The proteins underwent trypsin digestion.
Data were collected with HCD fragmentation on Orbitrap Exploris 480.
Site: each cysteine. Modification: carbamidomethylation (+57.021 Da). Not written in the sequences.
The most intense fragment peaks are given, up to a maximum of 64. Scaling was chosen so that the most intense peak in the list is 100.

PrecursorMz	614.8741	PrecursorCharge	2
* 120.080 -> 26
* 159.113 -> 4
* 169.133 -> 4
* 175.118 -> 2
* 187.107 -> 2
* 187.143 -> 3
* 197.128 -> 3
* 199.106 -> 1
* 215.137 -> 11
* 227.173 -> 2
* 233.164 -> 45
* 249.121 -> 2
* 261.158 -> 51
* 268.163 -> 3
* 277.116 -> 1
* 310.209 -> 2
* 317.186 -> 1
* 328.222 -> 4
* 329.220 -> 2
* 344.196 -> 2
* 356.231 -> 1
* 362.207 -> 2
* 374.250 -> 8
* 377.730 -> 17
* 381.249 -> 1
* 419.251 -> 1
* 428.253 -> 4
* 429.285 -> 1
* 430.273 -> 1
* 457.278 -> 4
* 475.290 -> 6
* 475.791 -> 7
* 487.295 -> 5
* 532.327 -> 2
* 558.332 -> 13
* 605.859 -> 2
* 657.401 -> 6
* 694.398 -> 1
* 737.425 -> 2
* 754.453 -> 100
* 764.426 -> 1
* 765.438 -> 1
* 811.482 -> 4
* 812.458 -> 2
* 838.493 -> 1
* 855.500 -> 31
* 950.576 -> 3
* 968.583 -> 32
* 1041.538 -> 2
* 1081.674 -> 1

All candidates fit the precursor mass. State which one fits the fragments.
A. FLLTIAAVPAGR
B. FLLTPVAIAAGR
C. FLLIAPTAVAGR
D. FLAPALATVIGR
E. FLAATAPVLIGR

Candidate B, FLLTPVAIAAGR. Matched ions (b and y): 10 for A, 12 for B, 7 for C, 4 for D and 4 for E.

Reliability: 99%
Matched peaks: 754.453: y8; 261.158: b2; 233.164: a2; 968.583: y10; 855.500: y9; 120.080: F immonium; 377.730: y8++; 558.332: y6; 215.137: LT internal; 475.791: y10-H2O++; 475.290: b4; 657.401: y7; 487.295: y5; 428.253: y9++; 169.133: PV-CO internal; 457.278: b4-H2O; 328.222: LLT internal; 197.128: PV internal; 268.163: PVA internal; 187.143: LT-CO internal; 950.576: y10-H2O; 310.209: LLT-H2O internal; 227.173: LL internal; 737.425: y8-NH3; 175.118: y1; 605.859: precursor-H2O++; 532.327: y11-H2O++; 419.251: y9-H2O++; 1081.674: y11; 381.249: PVAI internal; 199.106: TP internal; 356.231: b3-H2O